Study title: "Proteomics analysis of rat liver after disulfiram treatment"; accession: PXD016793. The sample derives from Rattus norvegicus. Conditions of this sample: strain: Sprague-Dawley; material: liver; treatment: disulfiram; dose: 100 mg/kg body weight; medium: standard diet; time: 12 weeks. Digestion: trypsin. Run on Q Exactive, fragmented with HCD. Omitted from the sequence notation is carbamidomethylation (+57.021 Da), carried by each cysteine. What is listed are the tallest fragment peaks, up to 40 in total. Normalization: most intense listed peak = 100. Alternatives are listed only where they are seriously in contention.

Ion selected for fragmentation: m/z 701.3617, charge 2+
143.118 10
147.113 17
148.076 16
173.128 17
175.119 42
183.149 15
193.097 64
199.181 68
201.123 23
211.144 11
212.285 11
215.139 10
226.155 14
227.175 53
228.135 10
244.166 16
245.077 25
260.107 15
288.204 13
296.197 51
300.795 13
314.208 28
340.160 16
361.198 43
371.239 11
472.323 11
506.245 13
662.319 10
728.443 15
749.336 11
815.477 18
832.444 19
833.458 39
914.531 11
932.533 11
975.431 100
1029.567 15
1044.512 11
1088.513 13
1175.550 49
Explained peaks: 173.13 = internal LS-CO; 175.12 = y(1); 183.15 = internal LP-CO; 199.18 = a(2); 201.12 = internal LS; 211.14 = internal LP; 227.18 = b(2); 296.20 = b(3)-H2O; 314.21 = b(3); 361.20 = y(2); 749.34 = y(5); 975.43 = y(7); 1088.51 = y(8); 1175.55 = y(9)
Top hit: ILSLPESWDWR
Assignment confidence: near certain, 99%
Modified residues: none
Elemental formula: C66H96N16O18
Monoisotopic mass: 1400.7089 Da
Precursor mass error: -0.0 ppm
Intensity explained: 55%
Backbone bonds with an ion: 6 of 10
Source protein: Dipeptidyl peptidase 1 (Ctsc, P80067)
Protein positions: 227-237
Protein's organism: Rattus norvegicus